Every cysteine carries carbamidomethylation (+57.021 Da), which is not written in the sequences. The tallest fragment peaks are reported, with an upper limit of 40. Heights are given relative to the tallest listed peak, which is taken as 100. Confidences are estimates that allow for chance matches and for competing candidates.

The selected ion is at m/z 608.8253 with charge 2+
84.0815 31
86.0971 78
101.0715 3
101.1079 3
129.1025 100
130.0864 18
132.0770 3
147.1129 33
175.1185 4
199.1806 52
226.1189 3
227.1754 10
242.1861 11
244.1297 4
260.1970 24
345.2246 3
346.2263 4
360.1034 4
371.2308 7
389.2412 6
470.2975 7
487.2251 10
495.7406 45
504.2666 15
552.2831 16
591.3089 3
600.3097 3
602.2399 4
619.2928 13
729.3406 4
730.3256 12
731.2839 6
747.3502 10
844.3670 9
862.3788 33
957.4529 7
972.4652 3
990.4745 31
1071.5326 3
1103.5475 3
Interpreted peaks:
y_1 +K	147.11
y_2 +I	260.20
y_3 +E	389.24
y_4 +D	504.27
y_5 +N(+0.98)	619.29
y_6 +Q	747.35
y_7 +D	862.38
y_8 +K	990.47
y_8++	495.74
y_9++ +L	552.28
b_2 +LL	227.18
b_4 +KD	470.30
b_8	957.45
y_1-H2O	129.10
y_1-NH3	130.09
y_2-H2O	242.19
y_3-H2O	371.23
y_6-H2O	729.34
y_6-NH3	730.33
y_7-H2O	844.37
y_8-H2O	972.47
y_8-NH3++	487.23
a_2	199.18
p-NH3++	600.31
internal KD	244.13
internal N(+0.98)DE	360.10
imm. K-NH3	84.08
imm. L/I	86.10
imm. Q	101.07
imm. K	101.11
Assignment: LLKDQN(+0.98)DEIK
Match confidence: 99%
Formula: C52H89N13O20 | Precursor error: +1.1 ppm | Share of listed intensity explained: 94% | From protein: DNA-directed RNA polymerase subunit beta (rpoB, Q1D7U3) | Species: Myxococcus xanthus | Residues whose order the peaks leave open: none

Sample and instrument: The sample derives from Myxococcus xanthus DK 1622. Sample conditions: strain: DK1622 derivative. The proteins were cleaved with trypsin. What were the spectra measured on? Q Exactive.